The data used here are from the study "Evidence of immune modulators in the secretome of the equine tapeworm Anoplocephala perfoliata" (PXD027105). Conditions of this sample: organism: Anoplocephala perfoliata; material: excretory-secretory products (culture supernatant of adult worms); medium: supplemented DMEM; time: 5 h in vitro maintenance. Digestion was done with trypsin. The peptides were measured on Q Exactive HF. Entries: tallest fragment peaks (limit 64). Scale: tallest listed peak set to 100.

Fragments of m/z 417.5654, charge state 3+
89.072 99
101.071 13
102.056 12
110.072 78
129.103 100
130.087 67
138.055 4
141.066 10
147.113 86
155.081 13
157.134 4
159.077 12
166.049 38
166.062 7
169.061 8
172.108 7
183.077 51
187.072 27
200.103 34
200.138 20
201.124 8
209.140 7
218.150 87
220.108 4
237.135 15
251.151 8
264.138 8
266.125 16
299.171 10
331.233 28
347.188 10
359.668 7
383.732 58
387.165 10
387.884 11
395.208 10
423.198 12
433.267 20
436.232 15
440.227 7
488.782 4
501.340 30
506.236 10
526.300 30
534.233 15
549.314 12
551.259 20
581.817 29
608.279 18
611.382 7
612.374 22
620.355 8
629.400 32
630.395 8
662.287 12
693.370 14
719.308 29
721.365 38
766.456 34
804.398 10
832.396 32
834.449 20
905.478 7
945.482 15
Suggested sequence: AQGEVHQGIIAK, probability 0.99
Modified residues: none; Molecular formula: C54H91N17O17; Precursor mass error: -2.8 ppm; Share of listed intensity explained: 65%; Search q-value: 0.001; Neutral mass: 1249.674 Da
Assigned peaks: imm Q 101.071 | imm E 102.056 | imm H 110.072 | y1-H2O 129.103 | y1-NH3 130.087 | y1 147.113 | internal GE-CO 159.077 | internal GE-H2O 169.061 | a2 172.108 | b2-NH3 183.077 | internal GE 187.072 | b2 200.103 | y2-H2O 200.138 | y2-NH3 201.124 | internal VH-CO 209.140 | y2 218.150 | internal VH 237.135 | internal HQ 266.125 | internal QGI 299.171 | y3 331.233 | y7++ 383.732 | internal GEVH 423.198 | y8++ 433.267 | internal HQGI 436.232 | y9-H2O++ 488.782 | y5 501.340 | y10++ 526.300 | y11-NH3++ 581.817 | y6-NH3 612.374 | y6 629.400 | y7 766.456